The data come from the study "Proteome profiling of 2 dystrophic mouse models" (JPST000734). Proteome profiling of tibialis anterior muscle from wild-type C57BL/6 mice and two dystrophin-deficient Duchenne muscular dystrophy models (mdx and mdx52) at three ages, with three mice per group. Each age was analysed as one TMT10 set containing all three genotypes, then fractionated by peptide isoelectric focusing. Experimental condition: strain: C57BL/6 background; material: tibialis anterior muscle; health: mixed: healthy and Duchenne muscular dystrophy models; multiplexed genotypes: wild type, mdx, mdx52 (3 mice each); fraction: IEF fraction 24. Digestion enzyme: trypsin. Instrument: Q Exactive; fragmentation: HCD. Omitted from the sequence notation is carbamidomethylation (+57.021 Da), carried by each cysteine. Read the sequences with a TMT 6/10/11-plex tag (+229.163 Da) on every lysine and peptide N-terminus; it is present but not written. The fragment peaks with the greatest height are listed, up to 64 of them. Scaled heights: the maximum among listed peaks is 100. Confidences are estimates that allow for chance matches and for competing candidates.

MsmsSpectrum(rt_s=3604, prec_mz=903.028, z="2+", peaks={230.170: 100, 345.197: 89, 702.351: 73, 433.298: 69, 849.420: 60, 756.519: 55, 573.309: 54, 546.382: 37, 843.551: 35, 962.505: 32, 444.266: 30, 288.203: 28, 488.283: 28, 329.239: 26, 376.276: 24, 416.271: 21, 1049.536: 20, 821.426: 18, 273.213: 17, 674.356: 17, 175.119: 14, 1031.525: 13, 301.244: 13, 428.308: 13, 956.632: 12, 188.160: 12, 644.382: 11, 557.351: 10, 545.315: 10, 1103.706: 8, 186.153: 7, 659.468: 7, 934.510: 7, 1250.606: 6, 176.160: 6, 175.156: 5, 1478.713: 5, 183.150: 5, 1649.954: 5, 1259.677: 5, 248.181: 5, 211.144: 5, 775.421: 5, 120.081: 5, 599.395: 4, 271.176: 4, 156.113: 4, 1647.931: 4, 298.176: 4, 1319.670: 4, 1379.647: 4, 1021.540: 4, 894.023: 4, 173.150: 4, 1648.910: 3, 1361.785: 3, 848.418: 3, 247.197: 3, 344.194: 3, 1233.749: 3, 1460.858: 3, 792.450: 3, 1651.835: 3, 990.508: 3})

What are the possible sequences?
DVEEFLSPLLGK - 0.99

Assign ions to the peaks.
mz,ion
376.276,y1
433.298,y2
546.382,y3
659.468,y4
756.519,y5
843.551,y6
956.632,y7
1103.706,y8
1361.785,y10
1460.858,y11
345.197,b1
444.266,b2
573.309,b3
702.351,b4
849.420,b5
962.505,b6
1049.536,b7
1259.677,b9
1031.525,b7-H2O
416.271,a2
545.315,a3
674.356,a4
821.426,a5
934.510,a6
1021.540,a7
894.023,parent-H2O^2+
183.150,internal PL-CO
211.144,internal PL
298.176,internal LSP
120.081,Imm-F
230.170,tag ion
Probable second peptide in the scan: VVESMQSTLDAEIR (2+, m/z 903.98): y1 175.119, y2 288.203, b2 428.308, y4 488.283, b3 557.351, b4 644.382, b5 775.421, b7 990.508, y11 1250.606, b10 1319.670, y12 1379.647, y13 1478.713